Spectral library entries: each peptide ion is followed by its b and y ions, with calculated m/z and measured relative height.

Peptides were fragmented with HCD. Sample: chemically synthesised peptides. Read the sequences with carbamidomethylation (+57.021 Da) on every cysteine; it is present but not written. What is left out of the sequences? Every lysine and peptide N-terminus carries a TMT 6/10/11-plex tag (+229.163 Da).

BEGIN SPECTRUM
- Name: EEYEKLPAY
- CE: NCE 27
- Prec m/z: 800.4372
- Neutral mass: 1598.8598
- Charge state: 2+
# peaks
m=253.118 h=1 = y2
m=350.171 h=12 = y3
m=359.213 h=7 = b1
m=463.255 h=3 = y4
m=488.255 h=10 = b2
m=569.313 h=31 = b5^2
m=625.855 h=100 = b6^2
m=651.319 h=4 = b3
m=674.382 h=10 = b7^2
m=709.900 h=47 = b8^2
m=780.361 h=11 = b4
m=820.513 h=9 = y5
m=949.556 h=4 = y6
m=1112.619 h=7 = y7
m=1137.619 h=7 = b5
m=1241.661 h=6 = y8
m=1250.703 h=13 = b6
END SPECTRUM

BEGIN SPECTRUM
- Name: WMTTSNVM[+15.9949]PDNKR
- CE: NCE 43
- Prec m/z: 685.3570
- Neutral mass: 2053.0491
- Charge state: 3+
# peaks
m=175.119 h=75 = y1
m=266.692 h=5 = y2^2
m=323.714 h=100 = y3^2
m=381.227 h=3 = y4^2
m=416.250 h=82 = b1
m=429.753 h=28 = y5^2
m=532.377 h=5 = y2
m=547.290 h=53 = b2
m=646.420 h=38 = y3
m=648.338 h=33 = b3
m=749.385 h=21 = b4
m=761.447 h=4 = y4
m=836.417 h=21 = b5
m=858.500 h=28 = y5
m=950.460 h=35 = b6
m=1005.535 h=3 = y6
m=1049.529 h=6 = b7
END SPECTRUM

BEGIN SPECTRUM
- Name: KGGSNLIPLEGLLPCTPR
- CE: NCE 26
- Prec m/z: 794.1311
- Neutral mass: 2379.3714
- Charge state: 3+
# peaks
m=315.655 h=1 = y5^2
m=451.777 h=2 = b5^2
m=508.319 h=22 = b6^2
m=564.861 h=100 = b7^2
m=613.387 h=2 = b8^2
m=626.840 h=21 = y11^2
m=630.303 h=13 = y5
m=669.929 h=5 = b9^2
m=683.382 h=1 = y12^2
m=734.450 h=8 = b10^2
m=743.387 h=4 = y6
m=762.961 h=3 = b11^2
m=819.503 h=7 = b12^2
m=856.471 h=1 = y7
m=876.045 h=8 = b13^2
m=913.492 h=6 = y8
m=1015.630 h=2 = b6
m=1042.535 h=3 = y9
m=1128.714 h=11 = b7
m=1252.672 h=20 = y11
END SPECTRUM

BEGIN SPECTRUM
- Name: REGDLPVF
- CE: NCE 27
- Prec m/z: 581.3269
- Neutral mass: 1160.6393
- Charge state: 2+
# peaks
m=166.086 h=8 = y1
m=265.155 h=2 = y2
m=344.185 h=56 = b4^2
m=362.207 h=23 = y3
m=386.271 h=1 = b1
m=400.727 h=23 = b5^2
m=449.253 h=52 = b6^2
m=475.292 h=22 = y4
m=498.787 h=100 = b7^2
m=515.314 h=1 = b2
m=687.362 h=35 = b4
m=800.446 h=17 = b5
m=996.568 h=5 = b7
END SPECTRUM

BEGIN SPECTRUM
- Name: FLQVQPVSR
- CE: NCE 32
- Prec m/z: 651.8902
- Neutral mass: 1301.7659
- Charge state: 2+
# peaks
m=175.119 h=66 = y1
m=262.151 h=13 = y2
m=361.219 h=2 = y3
m=377.239 h=84 = b1
m=458.272 h=46 = y4
m=490.323 h=50 = b2
m=586.331 h=25 = y5
m=618.381 h=87 = b3
m=685.399 h=34 = y6
m=717.450 h=63 = b4
m=813.458 h=43 = y7
m=845.508 h=100 = b5
m=926.542 h=68 = y8
m=942.561 h=3 = b6
m=1041.629 h=13 = b7
m=1128.661 h=15 = b8
END SPECTRUM

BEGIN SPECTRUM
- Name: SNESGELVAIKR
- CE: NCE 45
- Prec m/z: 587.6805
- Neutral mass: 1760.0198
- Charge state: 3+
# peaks
m=175.119 h=100 = y1
m=266.692 h=8 = y2^2
m=317.202 h=15 = b1
m=358.753 h=4 = y4^2
m=408.287 h=7 = y5^2
m=431.245 h=18 = b2
m=464.829 h=10 = y6^2
m=532.377 h=9 = y2
m=560.288 h=26 = b3
m=601.377 h=5 = y9^2
m=647.320 h=19 = b4
m=704.341 h=42 = b5
m=716.498 h=18 = y4
m=793.961 h=8 = b11^2
m=815.566 h=14 = y5
m=833.384 h=86 = b6
m=928.651 h=7 = y6
m=946.468 h=37 = b7
m=1045.536 h=14 = b8
m=1057.693 h=4 = y7
m=1114.715 h=6 = y8
m=1116.573 h=8 = b9
m=1201.747 h=12 = y9
END SPECTRUM